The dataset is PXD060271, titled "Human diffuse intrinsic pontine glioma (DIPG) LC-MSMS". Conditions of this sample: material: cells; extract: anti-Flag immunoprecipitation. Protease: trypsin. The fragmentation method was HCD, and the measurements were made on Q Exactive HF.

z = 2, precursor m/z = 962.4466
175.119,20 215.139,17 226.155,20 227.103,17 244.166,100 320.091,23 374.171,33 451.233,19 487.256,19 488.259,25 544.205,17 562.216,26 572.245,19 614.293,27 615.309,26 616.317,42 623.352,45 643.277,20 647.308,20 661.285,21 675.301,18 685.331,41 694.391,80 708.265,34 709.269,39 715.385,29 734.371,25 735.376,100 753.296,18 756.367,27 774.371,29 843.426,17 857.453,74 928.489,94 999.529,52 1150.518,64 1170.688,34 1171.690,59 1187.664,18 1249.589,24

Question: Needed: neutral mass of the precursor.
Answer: Computed: 1922.879 Da. Method: (m/z − 1.00728) × 2.

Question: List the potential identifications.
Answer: IEGDM[Oxidation]IVC[Trioxidation]AAYAHELPK
Match confidence: 0.90

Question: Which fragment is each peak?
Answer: 215.14 a2 | 226.16 y2-18 | 244.17 y2 | 320.09 internal-GDM[Oxidation] | 451.23 internal-AHEL | 544.21 b5-18 | 562.22 b5 | 623.35 y5 | 647.31 a6 | 675.30 b6 | 694.39 y6 | 756.37 b7-18 | 774.37 b7 | 857.45 y7 | 928.49 y8 | 999.53 y9 | 1150.52 y10 | 1249.59 y11

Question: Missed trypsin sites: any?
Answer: It has none.